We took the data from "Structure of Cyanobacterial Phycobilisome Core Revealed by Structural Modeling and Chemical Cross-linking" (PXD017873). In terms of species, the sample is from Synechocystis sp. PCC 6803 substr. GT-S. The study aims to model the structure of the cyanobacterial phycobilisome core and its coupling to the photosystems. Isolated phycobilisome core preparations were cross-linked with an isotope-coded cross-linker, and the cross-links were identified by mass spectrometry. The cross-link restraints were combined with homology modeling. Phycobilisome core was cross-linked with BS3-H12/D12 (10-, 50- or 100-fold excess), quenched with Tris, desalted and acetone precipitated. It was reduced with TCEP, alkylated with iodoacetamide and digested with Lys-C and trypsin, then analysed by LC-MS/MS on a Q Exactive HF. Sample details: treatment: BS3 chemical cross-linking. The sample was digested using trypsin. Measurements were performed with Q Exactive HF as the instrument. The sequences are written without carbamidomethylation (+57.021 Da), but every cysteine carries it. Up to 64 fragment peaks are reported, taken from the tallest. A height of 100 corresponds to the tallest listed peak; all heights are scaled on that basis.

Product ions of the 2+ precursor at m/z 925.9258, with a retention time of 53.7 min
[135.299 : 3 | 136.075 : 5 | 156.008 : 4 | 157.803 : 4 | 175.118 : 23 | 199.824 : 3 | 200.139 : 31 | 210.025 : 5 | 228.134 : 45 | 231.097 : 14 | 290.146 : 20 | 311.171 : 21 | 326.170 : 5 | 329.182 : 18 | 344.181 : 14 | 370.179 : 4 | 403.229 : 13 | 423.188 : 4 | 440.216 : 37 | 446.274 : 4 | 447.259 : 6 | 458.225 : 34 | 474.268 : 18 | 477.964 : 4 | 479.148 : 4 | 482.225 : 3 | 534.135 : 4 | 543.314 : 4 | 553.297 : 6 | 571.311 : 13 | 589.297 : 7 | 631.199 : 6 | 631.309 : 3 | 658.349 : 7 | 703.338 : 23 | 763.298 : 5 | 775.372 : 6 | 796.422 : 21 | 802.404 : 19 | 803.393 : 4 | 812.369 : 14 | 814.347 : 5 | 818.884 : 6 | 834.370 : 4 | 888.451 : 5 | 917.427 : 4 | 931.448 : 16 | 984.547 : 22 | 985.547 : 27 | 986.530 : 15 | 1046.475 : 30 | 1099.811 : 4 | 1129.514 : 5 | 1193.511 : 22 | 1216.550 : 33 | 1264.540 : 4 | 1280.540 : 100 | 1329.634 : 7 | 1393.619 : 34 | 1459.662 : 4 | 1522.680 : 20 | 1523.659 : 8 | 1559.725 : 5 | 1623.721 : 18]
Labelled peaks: {"y(1)": 175.118, "a(2)": 200.139, "b(2)": 228.134, "internal TE": 231.097, "y(2)": 290.146, "b(3)-H2O": 311.171, "internal LTE-H2O": 326.170, "b(3)": 329.182, "internal LTE": 344.181, "y(3)": 403.229, "b(4)-H2O": 440.216, "b(4)": 458.225, "y(4)": 474.268, "internal SM[+15.9949]DE": 479.148, "a(5)": 543.314, "b(5)-H2O": 553.297, "b(5)": 571.311, "y(5)": 589.297, "b(6)": 658.349, "y(6)": 703.338, "y(7)": 802.404, "y(14)²⁺": 812.369, "prec-NH3²⁺": 917.427, "y(8)": 931.448, "y(9)": 1046.475, "y(10)-CH4SO": 1129.514, "y(10)": 1193.511, "y(11)-CH4SO": 1216.550, "y(11)": 1280.540, "y(12)-CH4SO": 1329.634, "y(12)": 1393.619, "y(13)": 1522.680, "y(14)-CH4SO": 1559.725, "y(14)": 1623.721}
Candidate peptides:
* NLTEISM[+15.9949]DEVNDAIDR (99%)
PTMs: oxidation on M7
Elemental formula: C74H123N21O32S
Calculated mass: 1849.8364 Da
Error: +0.4 ppm
Backbone bonds with an ion: 14 of 15
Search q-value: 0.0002
Observed mass: 1849.837 Da
Residues whose order the peaks leave open: N1-L2